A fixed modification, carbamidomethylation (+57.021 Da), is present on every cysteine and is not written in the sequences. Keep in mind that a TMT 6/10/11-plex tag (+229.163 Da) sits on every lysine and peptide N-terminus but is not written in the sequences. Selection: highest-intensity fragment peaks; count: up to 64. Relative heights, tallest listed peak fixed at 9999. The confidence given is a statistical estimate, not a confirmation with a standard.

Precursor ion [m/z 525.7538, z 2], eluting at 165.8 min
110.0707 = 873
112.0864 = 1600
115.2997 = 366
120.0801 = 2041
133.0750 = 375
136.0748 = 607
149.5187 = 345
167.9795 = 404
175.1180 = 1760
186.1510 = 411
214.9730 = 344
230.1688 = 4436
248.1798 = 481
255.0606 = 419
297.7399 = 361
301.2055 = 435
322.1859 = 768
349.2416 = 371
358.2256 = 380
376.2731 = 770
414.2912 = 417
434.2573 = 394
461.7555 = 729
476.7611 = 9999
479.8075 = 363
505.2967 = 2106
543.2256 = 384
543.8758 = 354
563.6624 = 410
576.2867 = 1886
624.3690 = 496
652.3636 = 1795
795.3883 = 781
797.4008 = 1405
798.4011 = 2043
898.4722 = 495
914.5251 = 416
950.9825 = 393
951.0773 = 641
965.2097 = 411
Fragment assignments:
112.0864	immonium R-NH3
120.0801	immonium F
175.1180	y_1
230.1688	cleaved tag
349.2416	a_1
434.2573	b_2
476.7611	p-H3PO4(2+)
505.2967	b_3
576.2867	y_6-H3PO4
624.3690	a_4
652.3636	b_4
Peptide: FGAFGS(ph)R (secure, 98%)
PTMs: phosphorylation on S6; Mass error: +3.1 ppm; Intensity explained: 62%; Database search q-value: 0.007; Protein: Uncharacterized protein (CHLRE_16g658900v5, A0A2K3CTE7); Residues: 1107-1113; Neutral mass: 1049.493 Da; Order not shown by the fragments: F1-G2, G5-S6

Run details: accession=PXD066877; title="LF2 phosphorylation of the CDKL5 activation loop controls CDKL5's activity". The material is from Chlamydomonas reinhardtii. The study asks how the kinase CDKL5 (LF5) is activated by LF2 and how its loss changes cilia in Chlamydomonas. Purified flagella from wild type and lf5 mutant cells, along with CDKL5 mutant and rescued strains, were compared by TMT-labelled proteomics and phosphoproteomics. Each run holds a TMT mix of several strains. Sample conditions: method: TMT 6-plex, Q Exactive Plus. Digestion enzyme: trypsin. Fragmentation: HCD.